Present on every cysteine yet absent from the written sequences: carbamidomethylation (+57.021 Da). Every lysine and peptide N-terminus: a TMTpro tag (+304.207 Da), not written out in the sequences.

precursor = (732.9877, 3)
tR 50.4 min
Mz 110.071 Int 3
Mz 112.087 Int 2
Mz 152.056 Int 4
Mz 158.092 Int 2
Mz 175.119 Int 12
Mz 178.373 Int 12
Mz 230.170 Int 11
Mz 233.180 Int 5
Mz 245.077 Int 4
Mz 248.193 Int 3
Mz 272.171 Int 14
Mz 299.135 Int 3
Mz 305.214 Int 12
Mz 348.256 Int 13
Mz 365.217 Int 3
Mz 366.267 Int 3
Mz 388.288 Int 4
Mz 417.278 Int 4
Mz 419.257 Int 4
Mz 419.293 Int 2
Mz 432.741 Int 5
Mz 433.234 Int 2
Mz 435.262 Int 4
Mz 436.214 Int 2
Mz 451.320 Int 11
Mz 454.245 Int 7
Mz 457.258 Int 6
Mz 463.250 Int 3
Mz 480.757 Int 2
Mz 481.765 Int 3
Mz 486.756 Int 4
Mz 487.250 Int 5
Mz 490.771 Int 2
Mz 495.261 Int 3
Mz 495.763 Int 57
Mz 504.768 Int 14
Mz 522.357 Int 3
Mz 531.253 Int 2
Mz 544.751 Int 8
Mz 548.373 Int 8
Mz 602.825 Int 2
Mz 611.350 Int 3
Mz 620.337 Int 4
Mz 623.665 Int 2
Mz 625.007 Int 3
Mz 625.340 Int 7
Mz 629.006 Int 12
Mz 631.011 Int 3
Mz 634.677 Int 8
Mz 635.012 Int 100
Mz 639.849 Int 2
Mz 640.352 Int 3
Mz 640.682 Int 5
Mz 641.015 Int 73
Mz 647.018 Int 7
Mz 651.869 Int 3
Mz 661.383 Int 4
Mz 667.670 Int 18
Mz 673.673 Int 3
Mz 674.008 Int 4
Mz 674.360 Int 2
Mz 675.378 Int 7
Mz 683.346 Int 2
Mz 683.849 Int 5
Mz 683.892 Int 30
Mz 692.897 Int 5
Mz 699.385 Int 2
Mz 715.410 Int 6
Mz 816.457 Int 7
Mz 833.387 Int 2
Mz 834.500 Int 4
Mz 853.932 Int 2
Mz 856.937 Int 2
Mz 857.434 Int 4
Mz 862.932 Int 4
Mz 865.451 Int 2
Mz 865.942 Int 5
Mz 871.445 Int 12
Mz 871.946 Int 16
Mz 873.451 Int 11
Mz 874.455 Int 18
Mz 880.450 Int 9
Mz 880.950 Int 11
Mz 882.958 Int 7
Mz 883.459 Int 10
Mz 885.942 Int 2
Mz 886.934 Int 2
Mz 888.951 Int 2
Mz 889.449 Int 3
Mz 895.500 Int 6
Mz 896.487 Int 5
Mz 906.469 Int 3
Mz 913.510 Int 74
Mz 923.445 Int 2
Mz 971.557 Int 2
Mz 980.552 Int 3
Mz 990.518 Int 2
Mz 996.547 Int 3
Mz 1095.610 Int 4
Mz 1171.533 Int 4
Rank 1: NHS(+79.97)GS(+79.97)RT(+79.97)PPVALSSSR (probable, 90%)
Formula: C75[13C]7H141N26[15N]2O36P3; Monoisotopic mass: 2195.9452 Da; Precursor mass error: -1.8 ppm; Share of listed intensity explained: 18%; Backbone bonds with an ion: 6 of 15; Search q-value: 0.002; From protein: Serine/arginine repetitive matrix protein 2 (Srrm2, Q8BTI8); Location: 2050-2065; Species: Mus musculus; Neutral mass: 2195.941 Da; Order not shown by the fragments: H2-T7, P9-V10, A11-L12
Identified fragments: 175.12 y1; 436.21 y4; 620.34 y6; 816.46 y8; 913.51 y9; 457.26 y9^2; 419.26 b1; 158.09 y1-17; 895.50 y9-18; 896.49 y9-17; 996.55 y10-98; 625.34 b3-98; 110.07 imm H; 112.09 imm R-17; 305.21 intact tag

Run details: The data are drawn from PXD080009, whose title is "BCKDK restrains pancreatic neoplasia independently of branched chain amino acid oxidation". Taxon: Mus musculus. The sample: material: pancreas tissue; extract: phosphopeptide enrichment (Fe-NTA). Protease used: trypsin. The measurements used Orbitrap Fusion Lumos as the mass spectrometer and HCD for fragmentation.